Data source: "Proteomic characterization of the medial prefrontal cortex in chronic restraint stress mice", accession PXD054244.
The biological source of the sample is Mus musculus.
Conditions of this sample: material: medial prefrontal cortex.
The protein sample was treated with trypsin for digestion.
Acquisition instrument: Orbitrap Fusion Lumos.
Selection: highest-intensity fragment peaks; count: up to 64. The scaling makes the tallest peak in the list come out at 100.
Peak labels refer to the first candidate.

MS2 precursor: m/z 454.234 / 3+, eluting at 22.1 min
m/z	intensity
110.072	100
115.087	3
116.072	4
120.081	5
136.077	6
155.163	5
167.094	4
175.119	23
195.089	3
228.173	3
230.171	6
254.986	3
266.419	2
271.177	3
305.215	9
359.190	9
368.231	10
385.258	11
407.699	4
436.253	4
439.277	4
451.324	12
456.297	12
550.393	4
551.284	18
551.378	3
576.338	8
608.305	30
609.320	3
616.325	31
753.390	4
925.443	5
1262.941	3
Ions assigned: {"y1 +R": 175.119, "y3 +PL": 385.258, "y4 +A": 456.297, "y5 +C(cam)": 616.325, "y6 +H": 753.390, "y8 +DG": 925.443, "b1 +(tmtpro)-M": 436.253, "b2 +D": 551.284, "b3 +G": 608.305, "y2-17": 271.177, "y3-17": 368.231, "internal-GH-28": 167.094, "internal-GH": 195.089, "Imm-H": 110.072, "whole tag": 305.215}
Potential peptides: {"(tmtpro)-MDGHC(cam)APLR": "99%"}
Calculated mass: 1359.6712 Da; Explained intensity: 76%; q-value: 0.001